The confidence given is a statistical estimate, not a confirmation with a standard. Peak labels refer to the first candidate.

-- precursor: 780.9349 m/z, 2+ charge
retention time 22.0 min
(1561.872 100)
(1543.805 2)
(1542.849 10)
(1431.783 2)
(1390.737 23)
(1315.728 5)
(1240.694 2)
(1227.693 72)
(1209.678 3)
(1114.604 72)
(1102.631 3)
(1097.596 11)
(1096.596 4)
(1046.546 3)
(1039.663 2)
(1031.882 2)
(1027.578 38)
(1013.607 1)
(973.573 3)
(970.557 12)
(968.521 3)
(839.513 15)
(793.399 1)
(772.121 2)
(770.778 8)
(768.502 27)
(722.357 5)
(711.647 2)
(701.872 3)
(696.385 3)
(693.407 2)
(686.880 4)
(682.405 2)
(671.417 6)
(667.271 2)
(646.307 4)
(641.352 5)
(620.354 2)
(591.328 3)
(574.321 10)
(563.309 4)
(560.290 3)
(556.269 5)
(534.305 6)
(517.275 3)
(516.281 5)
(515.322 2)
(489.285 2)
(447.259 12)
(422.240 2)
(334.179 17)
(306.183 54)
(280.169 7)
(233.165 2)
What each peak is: 515.322 is y5; 671.417 is y6; 839.513 is y8; 970.557 is y9; 1027.578 is y10; 1114.604 is y11; 1227.693 is y12; 1390.737 is y13; 334.179 is b2; 447.259 is b3; 722.357 is b6; 793.399 is b7; 1046.546 is b9; 1096.596 is y11-H2O; 1097.596 is y11-NH3; 1209.678 is y12-H2O; 686.880 is y13-H2O²⁺; 516.281 is b4-H2O; 306.183 is a2
First choice: (+57.02)-IYISGMAPRPSLAK
Match probability: 85%
Alternative assignments: none close
Formula: C70H117N19O19S | Precursor mass error: +3.8 ppm | Bonds covered: 9 of 13 | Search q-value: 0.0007 | Observed mass: 1559.855 Da | Order taken from the database: P10-K14

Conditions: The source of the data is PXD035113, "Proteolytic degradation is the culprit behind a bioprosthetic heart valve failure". The sample was prepared from Homo sapiens. Leaflet tissue homogenised in T-PER with protease inhibitors, acetone precipitation, urea, DTT/iodoacetamide, trypsin digestion, C18 ZipTip desalting; nanoUHPLC C18 (Bruker Fifteen column), timsTOF Pro DDA-PASEF, positive mode. Digestion: trypsin.